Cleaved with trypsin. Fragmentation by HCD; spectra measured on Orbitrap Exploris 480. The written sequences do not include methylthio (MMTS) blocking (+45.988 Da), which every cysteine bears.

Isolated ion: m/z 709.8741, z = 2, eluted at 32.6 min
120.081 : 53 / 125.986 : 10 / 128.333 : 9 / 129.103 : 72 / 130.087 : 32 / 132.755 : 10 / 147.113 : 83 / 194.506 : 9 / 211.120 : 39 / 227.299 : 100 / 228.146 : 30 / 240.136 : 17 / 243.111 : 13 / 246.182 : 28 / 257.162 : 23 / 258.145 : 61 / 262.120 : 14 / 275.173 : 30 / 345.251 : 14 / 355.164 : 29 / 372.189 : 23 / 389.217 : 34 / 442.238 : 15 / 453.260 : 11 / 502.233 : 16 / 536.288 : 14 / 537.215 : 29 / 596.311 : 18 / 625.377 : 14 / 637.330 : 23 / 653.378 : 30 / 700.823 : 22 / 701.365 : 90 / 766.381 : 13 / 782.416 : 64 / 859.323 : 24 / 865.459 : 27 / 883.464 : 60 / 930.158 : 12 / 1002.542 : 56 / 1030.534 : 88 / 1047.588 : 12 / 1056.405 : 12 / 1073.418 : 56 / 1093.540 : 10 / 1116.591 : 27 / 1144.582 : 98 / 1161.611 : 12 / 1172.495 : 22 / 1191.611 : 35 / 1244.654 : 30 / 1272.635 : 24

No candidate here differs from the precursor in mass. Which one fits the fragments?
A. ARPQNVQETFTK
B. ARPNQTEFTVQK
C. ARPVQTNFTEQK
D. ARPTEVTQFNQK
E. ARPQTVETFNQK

E, i.e. ARPQTVETFNQK.

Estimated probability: 0.99
Fragment matches: 120.081: Imm-F, 129.103: y1-H2O, 130.087: y1-NH3, 147.113: y1, 211.120: b2-NH3, 228.146: b2, 243.111: internal NQ, 257.162: y2-H2O, 258.145: y2-NH3, 262.120: internal FN, 275.173: y2, 372.189: y3-NH3, 389.217: y3, 442.238: b8++, 453.260: b4, 536.288: y4, 596.311: y10++, 637.330: y5, 653.378: b6, 701.365: precursor-NH3++, 766.381: y6, 782.416: b7, 865.459: y7, 883.464: b8, 1002.542: a9, 1030.534: b9, 1116.591: a10, 1144.582: b10, 1191.611: y10, 1244.654: a11, 1272.635: b11